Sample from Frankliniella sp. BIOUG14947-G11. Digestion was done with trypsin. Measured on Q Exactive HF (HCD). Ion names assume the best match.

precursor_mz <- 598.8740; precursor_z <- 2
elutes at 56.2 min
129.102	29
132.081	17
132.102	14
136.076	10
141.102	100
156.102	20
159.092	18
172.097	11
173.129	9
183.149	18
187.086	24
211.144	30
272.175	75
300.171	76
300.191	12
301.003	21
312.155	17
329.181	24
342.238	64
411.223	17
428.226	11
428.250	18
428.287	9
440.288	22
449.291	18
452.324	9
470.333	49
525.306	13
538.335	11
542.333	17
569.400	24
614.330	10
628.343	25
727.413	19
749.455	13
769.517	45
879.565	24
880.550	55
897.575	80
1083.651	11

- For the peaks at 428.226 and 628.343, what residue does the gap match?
  Observed difference: 200.117. Matching residue: lysine (K) with lactylation. Residue mass: 200.116.

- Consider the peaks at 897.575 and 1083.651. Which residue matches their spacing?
  Measured gap 186.076 versus residue mass 186.079: a match to tryptophan (W).

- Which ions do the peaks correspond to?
  - y1 +L, 132.102
- y3 +PL, 342.238
- y4 +K, 470.333
- y5 +V, 569.400
- y6 +K(lac), 769.517
- y7 +Q, 897.575
- y7++, 449.291
- y8 +W, 1083.651
- y8++, 542.333
- b2 +LW, 300.171
- b3 +Q, 428.226
- b4 +K(lac), 628.343
- b5 +V, 727.413
- y4-H2O, 452.324
- y7-NH3, 880.550
- a2, 272.175
- internal-PL-CO, 183.149
- internal-PL, 211.144
- internal-K(lac)V, 300.191
- internal-QK(lac), 329.181
- internal-QK(lac)V, 428.250
- internal-K(lac)VK, 428.287
- internal-WQK(lac)V, 614.330
- imm W, 159.092

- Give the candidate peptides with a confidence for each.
  LWQK(lac)VKPLL [90%]

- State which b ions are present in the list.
  b2, b3, b4 and b5.

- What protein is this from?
  Myosin heavy chain, muscle isoform X5 (LOC113201709, A0A9C6XQK9, Frankliniella occidentalis), residues 838 to 846; it is shared, with other genes numbering 1.

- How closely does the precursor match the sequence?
  Compared with the calculated m/z (598.8737), the error amounts to +0.5 ppm.